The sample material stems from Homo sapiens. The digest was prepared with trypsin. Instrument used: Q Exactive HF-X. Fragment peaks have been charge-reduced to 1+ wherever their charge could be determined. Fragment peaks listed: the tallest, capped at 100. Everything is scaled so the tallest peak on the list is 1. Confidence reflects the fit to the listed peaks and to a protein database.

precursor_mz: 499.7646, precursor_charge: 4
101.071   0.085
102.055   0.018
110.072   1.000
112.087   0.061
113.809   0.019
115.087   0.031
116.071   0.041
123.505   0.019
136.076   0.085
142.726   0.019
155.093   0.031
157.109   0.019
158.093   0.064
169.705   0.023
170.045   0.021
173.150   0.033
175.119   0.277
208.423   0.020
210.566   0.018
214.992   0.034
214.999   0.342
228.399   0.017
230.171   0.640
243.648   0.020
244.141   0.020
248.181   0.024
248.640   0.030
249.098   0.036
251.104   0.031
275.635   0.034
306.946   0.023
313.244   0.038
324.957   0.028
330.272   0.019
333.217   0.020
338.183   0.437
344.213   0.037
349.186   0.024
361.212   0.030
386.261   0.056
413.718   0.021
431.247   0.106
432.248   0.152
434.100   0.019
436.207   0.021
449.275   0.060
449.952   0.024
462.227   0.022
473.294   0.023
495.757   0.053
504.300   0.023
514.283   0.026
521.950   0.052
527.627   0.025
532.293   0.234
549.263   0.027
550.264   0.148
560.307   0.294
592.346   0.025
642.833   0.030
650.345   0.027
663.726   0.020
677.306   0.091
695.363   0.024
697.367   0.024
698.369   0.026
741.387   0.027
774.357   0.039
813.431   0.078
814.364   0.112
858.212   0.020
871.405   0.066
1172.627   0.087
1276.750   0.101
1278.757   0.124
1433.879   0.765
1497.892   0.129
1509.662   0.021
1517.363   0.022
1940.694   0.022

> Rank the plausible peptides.
[TMT6plex]-MAQHQK[TMT6plex]HENQMR
Probability correct: 0.99

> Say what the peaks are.
101.071 imm Q, 102.055 imm E, 110.072 imm H, 112.087 imm R-NH3, 157.109 y1-H2O, 158.093 y1-NH3, 175.119 y1, 230.171 intact tag, 333.217 a1, 349.186 b4++, 361.212 b1, 432.248 b2, 560.307 b3, 650.345 y8++, 677.306 y5, 697.367 b4, 814.364 y6

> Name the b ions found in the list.
b1, b2, b3 and b4.